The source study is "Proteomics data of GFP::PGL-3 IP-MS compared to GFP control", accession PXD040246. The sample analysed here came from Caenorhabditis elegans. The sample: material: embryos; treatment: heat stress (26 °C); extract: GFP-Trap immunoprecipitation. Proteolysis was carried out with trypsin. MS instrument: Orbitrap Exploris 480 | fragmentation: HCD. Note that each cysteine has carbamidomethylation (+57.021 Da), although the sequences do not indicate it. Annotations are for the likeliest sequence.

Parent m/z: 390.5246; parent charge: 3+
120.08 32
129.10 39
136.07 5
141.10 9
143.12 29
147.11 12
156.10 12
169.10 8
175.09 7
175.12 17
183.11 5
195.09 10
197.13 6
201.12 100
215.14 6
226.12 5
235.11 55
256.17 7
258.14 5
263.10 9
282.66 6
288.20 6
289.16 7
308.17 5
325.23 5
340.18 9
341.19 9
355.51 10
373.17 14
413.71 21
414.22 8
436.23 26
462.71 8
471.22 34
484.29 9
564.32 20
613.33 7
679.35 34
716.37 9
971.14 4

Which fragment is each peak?
mz,ion
201.12,a2
235.11,internal DF-CO
679.35,y5
471.22,y7++
120.08,Imm-F
436.23,y3
413.71,y6++
564.32,y4
175.12,y1
263.10,internal DF
340.18,y5++
462.71,y7-NH3++
289.16,y2
282.66,y4++

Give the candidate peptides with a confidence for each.
DIDFDKFNR 99%

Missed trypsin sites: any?
1: after K6.

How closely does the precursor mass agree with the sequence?
Using the theoretical m/z of 390.5244, one obtains an error of +0.6 ppm.